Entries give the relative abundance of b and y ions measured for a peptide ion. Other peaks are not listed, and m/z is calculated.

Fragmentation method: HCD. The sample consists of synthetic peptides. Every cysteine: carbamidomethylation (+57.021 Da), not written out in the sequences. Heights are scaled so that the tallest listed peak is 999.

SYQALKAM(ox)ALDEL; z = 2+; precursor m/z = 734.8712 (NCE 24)
132.102 424 y1
251.103 794 b2
261.145 424 y2
376.171 643 y3
379.161 821 b3
450.198 999 b4
489.255 178 y4
490.747 397 b9 2+
547.289 233 b10 2+
560.293 315 y5
563.282 616 b5
604.803 712 b11 2+
609.824 246 y11 2+
669.324 684 b12 2+
691.377 246 b6
762.414 260 b7
778.365 164 y7
906.460 684 y8
909.450 766 b8
980.487 561 b9
1019.544 588 y9
1090.581 684 y10
1093.571 848 b10
1208.598 780 b11
1218.640 205 y11
1337.641 110 b12

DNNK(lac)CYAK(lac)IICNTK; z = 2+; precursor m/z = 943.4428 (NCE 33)
147.113 493 y1
230.077 152 b2
248.160 999 y2
344.120 139 b3
362.203 158 y3
544.236 330 b4
591.813 197 y9 2+

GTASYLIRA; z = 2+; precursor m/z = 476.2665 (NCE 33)
159.076 270 b2
246.156 140 y2
317.146 50 b4
318.197 40 y5 2+
359.240 330 y3
472.324 659 y4
635.388 599 y5
722.420 999 y6
793.457 739 y7

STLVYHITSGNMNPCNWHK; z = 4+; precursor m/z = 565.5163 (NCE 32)
147.113 110 y1
189.087 430 b2
302.171 60 b3
372.666 20 y5 2+
401.239 20 b4
421.192 739 y6 2+
458.250 30 b8 2+
478.214 60 y7 2+
564.303 20 b5
565.921 50 y14 3+
584.294 120 y4
620.275 60 y15 3+
629.266 30 y10 2+
653.298 60 y16 3+
672.782 50 y11 2+
690.993 60 y17 3+
701.362 30 b6
723.306 100 y12 2+
744.325 130 y5
758.367 20 b14 2+
779.848 60 y13 2+
814.446 30 b7
841.377 999 y6
848.378 40 y14 2+
915.493 20 b8
929.909 30 y15 2+
955.420 140 y7
1059.547 10 b10
1086.509 30 y18 2+
1173.590 30 b11

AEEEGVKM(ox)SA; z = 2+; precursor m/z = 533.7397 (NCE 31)
177.087 151 y2
201.087 999 b2
324.122 161 y3
330.130 222 b3
369.179 121 y7 2+
452.217 575 y4
459.172 40 b4
498.221 20 y9 2+
516.194 30 b5
551.286 71 y5
608.307 515 y6
615.262 61 b6
737.350 242 y7
743.357 40 b7
866.392 383 y8
890.392 40 b8
977.424 50 b9
995.435 61 y9

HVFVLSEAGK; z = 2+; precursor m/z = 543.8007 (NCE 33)
147.113 385 y1
204.134 302 y2
237.135 986 b2
275.171 429 y3
384.203 104 b3
404.214 87 y4
483.271 91 b4
491.246 294 y5
596.355 129 b5
604.330 276 y6
703.398 179 y7
850.467 999 y8
949.535 381 y9

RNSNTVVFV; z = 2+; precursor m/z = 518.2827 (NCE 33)
118.086 80 y1
265.155 539 y2
287.141 60 b5 2+
336.675 50 b6 2+
364.223 10 y3
472.226 40 b4
573.274 420 b5
672.342 669 b6
771.411 999 b7
918.479 110 b8

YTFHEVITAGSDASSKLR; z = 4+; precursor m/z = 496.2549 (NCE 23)
175.119 10 y1
265.118 40 b2
331.177 20 y10 3+
331.203 30 y6 2+
339.648 10 b5 2+
364.860 110 y11 3+
388.717 10 y7 2+
389.182 50 b6 2+
402.554 30 y12 3+
432.233 100 y8 2+
445.724 30 b7 2+
460.743 549 y9 2+
496.262 999 y10 2+
503.330 10 y4
524.278 50 y15 3+
546.786 709 y11 2+
573.300 150 y16 3+
590.362 30 y5
603.328 90 y12 2+
606.983 150 y17 3+
661.399 20 y6
678.288 50 b5
717.383 10 y14 2+
776.426 30 y7
777.357 300 b6
890.441 120 b7
920.480 30 y9

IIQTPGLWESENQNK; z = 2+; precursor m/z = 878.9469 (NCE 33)
147.113 37 y1
227.175 239 b2
261.156 71 y2
355.234 303 b3
389.214 40 y3
456.282 93 b4
503.257 157 y4
632.300 72 y5
651.310 277 y11 2+
701.833 54 y12 2+
719.332 287 y6
848.374 243 y7
909.519 92 b8
1034.454 366 y8
1147.538 60 y9
1204.559 150 y10
1301.612 999 y11
1402.660 205 y12
1530.718 33 y13